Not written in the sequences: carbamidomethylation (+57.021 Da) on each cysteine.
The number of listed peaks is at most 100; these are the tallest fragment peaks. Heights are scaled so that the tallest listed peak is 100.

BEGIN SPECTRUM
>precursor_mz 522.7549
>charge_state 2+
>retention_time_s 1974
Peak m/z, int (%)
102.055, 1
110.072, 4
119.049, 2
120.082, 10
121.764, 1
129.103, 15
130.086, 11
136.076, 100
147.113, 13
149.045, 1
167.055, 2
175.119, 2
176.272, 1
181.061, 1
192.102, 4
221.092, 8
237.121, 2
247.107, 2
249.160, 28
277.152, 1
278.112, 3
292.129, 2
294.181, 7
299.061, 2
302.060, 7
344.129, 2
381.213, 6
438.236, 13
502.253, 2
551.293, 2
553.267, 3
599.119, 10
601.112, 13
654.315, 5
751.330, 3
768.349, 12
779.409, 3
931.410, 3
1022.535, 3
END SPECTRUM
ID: LYNTDGSFK [0.99]
Formula: C47H69N11O16
Calculated mass: 1043.4924 Da
Share of listed intensity explained: 75%
Cleavages seen: 8 of 8
Protein match: Nicotinate phosphoribosyltransferase (pncB, A0A0B7H075)
Protein positions: 361-369
Observed mass: 1043.495 Da
Order not fixed by the main ion series: none
Peak labels: immonium F (120.08), y1-H2O (129.10), y1-NH3 (130.09), immonium Y (136.08), y1 (147.11), a2 (249.16), b2 (277.15), int. YN (278.11), int. GSF (292.13), y2 (294.18), y3 (381.21), y4 (438.24), y5 (553.27), y6 (654.32), b7 (751.33), y7 (768.35), y8 (931.41)

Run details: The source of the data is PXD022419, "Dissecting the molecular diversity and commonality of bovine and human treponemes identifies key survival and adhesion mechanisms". Sample conditions: material: cell pellet. The peptides result from digestion with trypsin. The spectra were recorded on Q Exactive.